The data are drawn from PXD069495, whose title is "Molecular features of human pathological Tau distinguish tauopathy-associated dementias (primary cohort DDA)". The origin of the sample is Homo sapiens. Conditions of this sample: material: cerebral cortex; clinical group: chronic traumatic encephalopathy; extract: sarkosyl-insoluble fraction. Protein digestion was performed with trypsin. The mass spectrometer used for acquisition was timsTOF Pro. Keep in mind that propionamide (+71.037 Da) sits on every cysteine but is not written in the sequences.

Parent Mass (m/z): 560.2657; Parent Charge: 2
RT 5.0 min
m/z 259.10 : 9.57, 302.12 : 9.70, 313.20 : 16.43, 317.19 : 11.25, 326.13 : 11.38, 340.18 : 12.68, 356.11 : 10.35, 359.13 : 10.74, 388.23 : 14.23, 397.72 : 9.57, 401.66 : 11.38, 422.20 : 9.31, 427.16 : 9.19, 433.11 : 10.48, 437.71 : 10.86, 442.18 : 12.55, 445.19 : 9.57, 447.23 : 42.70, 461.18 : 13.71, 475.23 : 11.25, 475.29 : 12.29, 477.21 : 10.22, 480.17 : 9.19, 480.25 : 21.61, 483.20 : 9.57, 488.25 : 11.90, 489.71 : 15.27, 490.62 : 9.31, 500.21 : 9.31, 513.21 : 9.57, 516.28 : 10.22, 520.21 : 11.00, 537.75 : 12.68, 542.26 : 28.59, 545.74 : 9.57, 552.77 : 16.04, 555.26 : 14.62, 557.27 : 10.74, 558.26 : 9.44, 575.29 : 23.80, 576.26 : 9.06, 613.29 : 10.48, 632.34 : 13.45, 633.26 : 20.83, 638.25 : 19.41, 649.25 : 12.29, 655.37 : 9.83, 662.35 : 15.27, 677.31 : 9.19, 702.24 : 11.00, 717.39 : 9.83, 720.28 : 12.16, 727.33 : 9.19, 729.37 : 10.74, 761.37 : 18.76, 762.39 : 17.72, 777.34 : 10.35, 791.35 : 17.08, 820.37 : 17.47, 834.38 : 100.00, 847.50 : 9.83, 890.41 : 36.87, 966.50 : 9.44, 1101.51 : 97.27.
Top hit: DAVCSGQAAAR
Estimated confidence: fairly confident
Modified residues: only the fixed ones; Elemental formula: C43H74N16O17S; Error: +2.7 ppm; Share of listed intensity explained: 14%; Bond coverage: 4 of 10; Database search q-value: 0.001; Protein: ATP-binding cassette sub-family A member 2 (ABCA2, Q9BZC7); Species: Homo sapiens; Observed mass: 1118.517 Da; Order taken from the database: D1-V3, C4-G6, A9-R11
Matched peaks:
y3 317.19
y4 388.23
y5 516.28
y8 834.38
b4-H2O 442.18